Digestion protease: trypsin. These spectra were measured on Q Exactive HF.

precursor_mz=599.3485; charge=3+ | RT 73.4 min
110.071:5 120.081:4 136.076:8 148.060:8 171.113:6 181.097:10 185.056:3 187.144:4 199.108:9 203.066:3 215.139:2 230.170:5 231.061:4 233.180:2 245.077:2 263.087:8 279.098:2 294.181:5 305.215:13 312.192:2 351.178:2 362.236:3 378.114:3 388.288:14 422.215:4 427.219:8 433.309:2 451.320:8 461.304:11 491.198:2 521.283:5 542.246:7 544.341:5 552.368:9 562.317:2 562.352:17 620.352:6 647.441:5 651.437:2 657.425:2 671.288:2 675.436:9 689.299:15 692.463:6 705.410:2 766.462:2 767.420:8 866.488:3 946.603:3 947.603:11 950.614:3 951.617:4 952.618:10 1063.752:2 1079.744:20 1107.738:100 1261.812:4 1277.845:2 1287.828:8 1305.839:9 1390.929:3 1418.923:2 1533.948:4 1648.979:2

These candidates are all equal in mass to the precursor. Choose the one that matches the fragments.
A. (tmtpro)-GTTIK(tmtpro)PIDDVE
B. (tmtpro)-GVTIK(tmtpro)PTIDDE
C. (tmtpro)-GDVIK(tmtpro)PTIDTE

Choice B, (tmtpro)-GVTIK(tmtpro)PTIDDE. b and y ions with a match: 3 for A, 14 for B and 3 for C.

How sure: 99%
Ion assignments:
mz,ion
148.060,y1
171.113,int. PT-CO
181.097,int. PT-H2O
187.144,int. TI-CO
199.108,int. PT
203.066,int. DD-CO
215.139,int. TI
231.061,int. DD
245.077,y2-H2O
263.087,y2
294.181,int. PTI-H2O
305.215,cleaved tag
312.192,int. PTI
362.236,b1
378.114,y3
427.219,int. PTID
433.309,a2
461.304,b2
491.198,y4
542.246,int. PTIDD
544.341,b3-H2O
562.352,b3
647.441,a4
657.425,b4-H2O
671.288,y6-H2O
675.436,b4
689.299,y6
1079.744,a5
1107.738,b5
1277.845,a7
1287.828,b7-H2O
1305.839,b7
1390.929,a8
1418.923,b8
1533.948,b9
1648.979,b10